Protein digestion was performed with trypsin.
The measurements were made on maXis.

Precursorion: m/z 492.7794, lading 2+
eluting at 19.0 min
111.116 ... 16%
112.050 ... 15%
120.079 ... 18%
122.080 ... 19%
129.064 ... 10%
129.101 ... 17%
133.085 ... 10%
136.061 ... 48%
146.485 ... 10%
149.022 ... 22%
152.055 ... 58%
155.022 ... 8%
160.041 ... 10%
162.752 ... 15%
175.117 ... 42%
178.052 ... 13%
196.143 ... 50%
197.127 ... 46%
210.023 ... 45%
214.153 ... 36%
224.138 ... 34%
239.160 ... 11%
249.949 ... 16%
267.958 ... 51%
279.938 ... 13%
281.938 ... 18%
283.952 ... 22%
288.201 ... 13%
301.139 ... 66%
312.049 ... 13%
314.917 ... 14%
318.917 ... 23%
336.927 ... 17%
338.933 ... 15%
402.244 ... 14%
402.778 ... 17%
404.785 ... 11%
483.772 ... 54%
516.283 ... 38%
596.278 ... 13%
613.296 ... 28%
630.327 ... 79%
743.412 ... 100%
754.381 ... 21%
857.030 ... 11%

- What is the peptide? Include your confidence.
  QLLNNNIR
Probability correct: 99%

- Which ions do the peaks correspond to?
  - 175.117: y1
- 214.153: a2
- 224.138: b2-H2O
- 288.201: y2
- 402.244: y3
- 483.772: parent-H2O^2
- 516.283: y4
- 613.296: y5-NH3
- 630.327: y5
- 743.412: y6

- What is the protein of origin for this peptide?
  Sperm equatorial segment protein 1 (SPESP1, Q32KL7), residues 345 to 352.

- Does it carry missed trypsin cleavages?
  No missed sites.

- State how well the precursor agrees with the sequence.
  We calculate m/z 492.7829, so the error is -7.1 ppm.